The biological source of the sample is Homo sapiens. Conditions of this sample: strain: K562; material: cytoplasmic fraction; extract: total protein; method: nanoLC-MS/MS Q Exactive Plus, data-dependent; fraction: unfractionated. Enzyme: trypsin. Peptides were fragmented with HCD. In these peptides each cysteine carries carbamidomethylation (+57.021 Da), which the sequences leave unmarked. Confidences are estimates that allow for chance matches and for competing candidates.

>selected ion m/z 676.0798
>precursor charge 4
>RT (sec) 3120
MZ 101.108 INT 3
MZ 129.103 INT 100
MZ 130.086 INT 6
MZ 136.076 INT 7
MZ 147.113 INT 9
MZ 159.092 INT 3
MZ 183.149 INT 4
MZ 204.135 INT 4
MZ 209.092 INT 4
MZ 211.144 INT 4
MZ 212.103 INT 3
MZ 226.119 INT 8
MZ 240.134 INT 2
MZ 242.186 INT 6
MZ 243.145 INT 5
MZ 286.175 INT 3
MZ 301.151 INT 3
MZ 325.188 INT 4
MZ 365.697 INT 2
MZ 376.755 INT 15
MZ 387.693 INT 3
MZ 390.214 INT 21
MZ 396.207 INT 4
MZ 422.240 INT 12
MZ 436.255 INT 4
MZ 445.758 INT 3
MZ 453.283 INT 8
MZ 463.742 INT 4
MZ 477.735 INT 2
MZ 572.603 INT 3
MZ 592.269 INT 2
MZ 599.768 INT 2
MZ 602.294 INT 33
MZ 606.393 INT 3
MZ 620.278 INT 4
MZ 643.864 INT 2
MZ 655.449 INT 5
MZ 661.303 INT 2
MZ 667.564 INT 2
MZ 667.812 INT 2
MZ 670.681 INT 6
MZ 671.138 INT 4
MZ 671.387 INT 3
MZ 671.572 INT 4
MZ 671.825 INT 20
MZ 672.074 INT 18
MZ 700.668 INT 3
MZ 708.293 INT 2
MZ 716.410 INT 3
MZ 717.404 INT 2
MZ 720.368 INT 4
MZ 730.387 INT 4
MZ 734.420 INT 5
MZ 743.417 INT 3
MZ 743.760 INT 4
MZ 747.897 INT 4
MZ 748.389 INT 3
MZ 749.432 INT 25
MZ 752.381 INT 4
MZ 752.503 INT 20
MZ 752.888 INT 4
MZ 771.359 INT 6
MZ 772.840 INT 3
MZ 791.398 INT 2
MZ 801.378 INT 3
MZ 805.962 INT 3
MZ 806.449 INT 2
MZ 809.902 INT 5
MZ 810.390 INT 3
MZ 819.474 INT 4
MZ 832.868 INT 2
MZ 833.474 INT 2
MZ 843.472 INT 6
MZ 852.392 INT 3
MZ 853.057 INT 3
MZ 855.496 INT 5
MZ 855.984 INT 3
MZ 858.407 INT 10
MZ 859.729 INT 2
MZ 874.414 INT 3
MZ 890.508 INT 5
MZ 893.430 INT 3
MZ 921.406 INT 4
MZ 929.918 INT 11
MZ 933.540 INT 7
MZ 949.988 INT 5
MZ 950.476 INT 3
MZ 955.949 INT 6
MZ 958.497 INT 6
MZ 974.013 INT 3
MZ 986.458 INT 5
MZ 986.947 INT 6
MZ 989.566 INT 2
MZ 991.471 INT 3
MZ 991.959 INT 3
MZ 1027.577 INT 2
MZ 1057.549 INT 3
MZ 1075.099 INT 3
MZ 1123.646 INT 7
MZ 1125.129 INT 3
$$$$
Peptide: KGDYQKAYEDGCKTVDLKPDWGK (99%)
Calculated monoisotopic mass: 2700.2854 Da
Precursor error: +1.7 ppm
Backbone bonds with an ion: 17 of 22
Observed mass: 2700.290 Da
Residues the ladder does not order: G2-D3, Y4-Q5, G11-C12, K13-T14, P19-D20
Matched peaks:
- 101.11: a(1)
- 129.10: y(1)-H2O
- 130.09: y(1)-NH3
- 136.08: imm Y
- 147.11: y(1)
- 159.09: imm W
- 204.14: y(2)
- 301.15: b(3)
- 365.70: y(6) 2+
- 387.69: b(7)-NH3 2+
- 390.21: y(3)
- 396.21: b(7) 2+
- 422.24: y(7) 2+
- 477.74: b(8) 2+
- 592.27: b(5)
- 599.77: b(10) 2+
- 602.29: y(5)
- 620.28: b(16) 3+
- 643.86: y(11) 2+
- 661.30: y(17) 3+
- 671.57: precursor-H2O 4+
- 671.83: precursor-NH3 4+
- 672.07: precursor-NH3 4+ iso1
- 700.67: b(18) 3+
- 708.29: b(12) 2+
- 720.37: b(6)
- 730.39: y(6)
- 752.38: y(13) 2+
- 752.89: y(13) 2+ iso1
- 771.36: b(20) 3+
- 791.40: b(7)
- 801.38: y(14)-NH3 2+
- 809.90: y(14) 2+
- 843.47: y(7)
- 852.39: b(22) 3+
- 858.41: y(22) 3+
- 874.41: y(15) 2+
- 921.41: b(16)-NH3 2+
- 929.92: b(16) 2+
- 955.95: y(16) 2+
- 958.50: y(8)
- 986.46: b(17) 2+
- 991.47: y(17) 2+
- 1057.55: y(9)
Likely co-fragmented peptide: KNPLPPSVGVVDKKEETQPPVALKK, charge 4, m/z 675.39; its peaks: b(2) 243.15, b(4) 453.28, y(6) 655.45, b(7) 734.42, y(7) 752.50, b(9) 890.51